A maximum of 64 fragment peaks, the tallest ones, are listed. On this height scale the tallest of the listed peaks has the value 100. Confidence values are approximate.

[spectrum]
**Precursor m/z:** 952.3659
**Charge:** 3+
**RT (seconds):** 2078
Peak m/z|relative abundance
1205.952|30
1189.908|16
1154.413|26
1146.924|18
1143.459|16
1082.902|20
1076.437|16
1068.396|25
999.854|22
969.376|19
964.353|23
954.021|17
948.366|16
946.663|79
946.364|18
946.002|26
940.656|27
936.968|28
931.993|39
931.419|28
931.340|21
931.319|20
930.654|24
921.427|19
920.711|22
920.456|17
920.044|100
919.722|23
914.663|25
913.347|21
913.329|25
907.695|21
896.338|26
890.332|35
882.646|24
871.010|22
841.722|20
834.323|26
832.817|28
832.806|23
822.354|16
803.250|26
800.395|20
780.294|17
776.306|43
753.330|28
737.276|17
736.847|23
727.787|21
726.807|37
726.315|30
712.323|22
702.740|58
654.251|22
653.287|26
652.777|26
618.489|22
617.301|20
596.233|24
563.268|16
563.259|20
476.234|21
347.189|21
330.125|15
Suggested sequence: ATDSKDDDDIDLFGS(ph)DDEEESEEAK
ID confidence: 30%
Measured neutral mass: 2854.076 Da
Matched peaks:
347.19	y3
476.23	y4
563.27	y5
596.23	b11 2+
652.78	b12 2+
702.74	y12 2+
726.32	b13 2+
832.82	y14 2+
890.33	y15 2+
919.72	parent-H3PO4 3+
946.36	parent-H2O 3+
1076.44	b10
1146.92	b20 2+
1205.95	b22-H3PO4 2+

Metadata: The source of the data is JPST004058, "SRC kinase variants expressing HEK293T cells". The sample under study is from Homo sapiens. Sample conditions: strain: HEK293T; material: cell lysate; extract: TiO2 phosphopeptide enrichment; genotype: GFP only (control). The digest was prepared with trypsin.